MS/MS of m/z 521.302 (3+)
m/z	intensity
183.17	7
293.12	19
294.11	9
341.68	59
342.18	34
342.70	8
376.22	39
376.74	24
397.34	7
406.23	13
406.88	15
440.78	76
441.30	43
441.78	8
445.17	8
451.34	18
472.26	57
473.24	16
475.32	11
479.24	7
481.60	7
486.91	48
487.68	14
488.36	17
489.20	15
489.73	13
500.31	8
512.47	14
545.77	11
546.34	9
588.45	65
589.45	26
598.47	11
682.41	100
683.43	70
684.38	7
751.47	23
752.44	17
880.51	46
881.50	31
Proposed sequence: [TMTpro]-VAIYEPIPAER
Est. probability: 0.99
Bonds covered: 6 of 10
Protein: ABC transport protein BldKB (KY5_5222c, A0A291QEL2)
Protein's organism: Streptomyces formicae
Neutral mass: 1560.884 Da
Order taken from the database: V1-A2, P8-R11
Interpreted peaks: 472.26 [y4+], 293.12 [y5++], 682.41 [y6+], 341.68 [y6++], 406.23 [y7++], 475.32 [b2+], 588.45 [b3+], 751.47 [b4+], 880.51 [b5+], 440.78 [b5++], 489.73 [b6++], 545.77 [b7++], 397.34 [y7-H2O++], 376.22 [a1+], 473.24 [y4+ M+1], 589.45 [b3+ M+1], 881.50 [b5+ M+1]

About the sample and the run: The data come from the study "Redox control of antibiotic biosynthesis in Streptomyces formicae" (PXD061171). The biological source of the sample is Streptomyces formicae. The study examines how the formicamycin biosynthetic gene cluster in Streptomyces formicae is regulated by its pathway-specific regulators, including the redox-sensitive MarR-family repressor ForJ. Whole-cell proteomics compared wild type with a forJ deletion mutant grown on solid medium, using TMT16plex multiplexing with high-pH reversed-phase fractionation. The sample: material: whole-cell biomass; medium: SFM agar; time: 5 days growth. Digestion was done with trypsin. Acquisition: CID on Orbitrap Eclipse. The fragment scans are low resolution (about ±0.5 m/z).